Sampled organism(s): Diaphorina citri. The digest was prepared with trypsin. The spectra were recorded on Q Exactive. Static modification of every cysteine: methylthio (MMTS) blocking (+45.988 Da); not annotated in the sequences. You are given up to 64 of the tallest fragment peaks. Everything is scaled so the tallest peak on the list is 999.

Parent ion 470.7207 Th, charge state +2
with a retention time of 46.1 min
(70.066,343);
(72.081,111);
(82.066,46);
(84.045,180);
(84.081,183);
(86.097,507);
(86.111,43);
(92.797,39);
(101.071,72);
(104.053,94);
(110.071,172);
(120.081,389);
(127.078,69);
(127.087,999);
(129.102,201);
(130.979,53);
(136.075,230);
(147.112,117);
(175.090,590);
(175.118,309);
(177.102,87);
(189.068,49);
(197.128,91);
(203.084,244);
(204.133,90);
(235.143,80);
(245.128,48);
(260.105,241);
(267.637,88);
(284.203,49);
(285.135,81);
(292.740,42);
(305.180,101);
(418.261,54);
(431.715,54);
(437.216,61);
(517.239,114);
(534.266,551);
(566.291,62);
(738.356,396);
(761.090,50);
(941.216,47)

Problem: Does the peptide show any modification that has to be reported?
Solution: Modifications to report: none.

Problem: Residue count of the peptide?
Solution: 8 residues in total.

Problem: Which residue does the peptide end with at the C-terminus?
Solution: Arginine [R].

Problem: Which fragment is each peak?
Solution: 175.118 = y1 +R, 437.216 = y3 +FD, 534.266 = y4 +P, 267.637 = y4++, 738.356 = y6 +GF, 203.084 = b2 +AM, 260.105 = b3 +G, 517.239 = y4-NH3, 175.090 = a2, 189.068 = MG internal, 245.128 = FP internal, 70.066 = imm P, 104.053 = imm M, 120.081 = imm F

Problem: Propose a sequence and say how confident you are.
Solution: AMGFPFDR
Estimated confidence: high
Not ruled out: n/a

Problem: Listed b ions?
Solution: b2 and b3.